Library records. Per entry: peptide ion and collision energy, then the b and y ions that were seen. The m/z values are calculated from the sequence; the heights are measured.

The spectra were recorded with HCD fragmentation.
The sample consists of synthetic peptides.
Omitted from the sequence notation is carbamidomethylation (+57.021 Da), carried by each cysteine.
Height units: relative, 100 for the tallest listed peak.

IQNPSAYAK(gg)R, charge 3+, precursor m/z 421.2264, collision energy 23
175.119 | 10% "y1";
209.132 | 1% "y2^2";
242.150 | 40% "b2";
244.651 | 10% "y3^2";
326.182 | 58% "y4^2";
356.193 | 30% "b3";
361.701 | 8% "y5^2";
405.217 | 4% "y6^2";
417.257 | 43% "y2";
453.246 | 7% "b4";
453.743 | 64% "y7^2";
488.294 | 100% "y3";
510.765 | 57% "y8^2";
540.278 | 12% "b5";
574.794 | 24% "y9^2";
611.315 | 47% "b6";
651.357 | 97% "y4";
722.394 | 58% "y5";
774.378 | 8% "b7";
809.426 | 11% "y6";
906.479 | 11% "y7"

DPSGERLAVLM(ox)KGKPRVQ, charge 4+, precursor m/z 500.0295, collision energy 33
147.076 | 10% "y1";
213.087 | 13% "b2";
250.153 | 1% "y4^2";
300.119 | 4% "b3";
342.711 | 3% "y6^2";
358.215 | 1% "y9^3";
391.238 | 1% "y10^3";
406.759 | 4% "y7^2";
463.241 | 1% "b9^2";
480.276 | 7% "y8^2";
499.299 | 29% "y4";
504.645 | 2% "y13^3";
536.818 | 13% "y9^2";
547.659 | 3% "y14^3";
566.666 | 30% "y15^3";
586.353 | 14% "y10^2";
595.677 | 100% "y16^3";
621.871 | 5% "y11^2";
627.394 | 4% "y5";
628.028 | 11% "y17^3";
684.415 | 18% "y6";
812.510 | 6% "y7"

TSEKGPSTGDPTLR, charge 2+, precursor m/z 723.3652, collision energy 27
318.130 | 12% "b3";
446.225 | 12% "b4";
486.303 | 100% "y4";
503.246 | 18% "b5";
564.804 | 35% "y11^2";
629.325 | 18% "y12^2";
658.352 | 6% "y6";
943.484 | 41% "y9";
960.427 | 53% "b10";
1000.506 | 94% "y10"

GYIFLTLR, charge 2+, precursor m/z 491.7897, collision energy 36
175.119 | 23% "y1";
221.092 | 22% "b2";
288.203 | 5% "y2";
334.176 | 5% "b3";
389.251 | 19% "y3";
502.335 | 45% "y4";
649.403 | 100% "y5";
762.487 | 34% "y6"

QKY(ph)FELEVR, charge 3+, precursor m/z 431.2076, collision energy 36
175.119 | 77% "y1";
257.161 | 20% "b2";
274.187 | 100% "y2";
323.182 | 4% "y5^2";
403.230 | 98% "y3";
516.314 | 68% "y4";
645.357 | 7% "y5";
792.425 | 4% "y6"

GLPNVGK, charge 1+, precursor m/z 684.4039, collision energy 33
147.113 | 4% "y1";
204.134 | 8% "y2";
268.166 | 2% "b3";
303.203 | 22% "y3";
382.208 | 6% "b4";
417.246 | 7% "y4";
481.277 | 11% "b5";
514.298 | 100% "y5";
538.298 | 3% "b6";
627.382 | 2% "y6"

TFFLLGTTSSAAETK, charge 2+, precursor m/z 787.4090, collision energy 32
147.113 | 3% "y1";
248.160 | 10% "y2";
249.123 | 77% "b2";
377.203 | 7% "y3";
396.192 | 76% "b3";
448.240 | 12% "y4";
509.276 | 17% "b4";
519.277 | 8% "y5";
606.309 | 10% "y6";
622.360 | 3% "b5";
693.341 | 14% "y7";
794.389 | 18% "y8";
895.437 | 19% "y9";
952.458 | 100% "y10";
1065.542 | 51% "y11";
1178.626 | 17% "y12";
1325.695 | 12% "y13"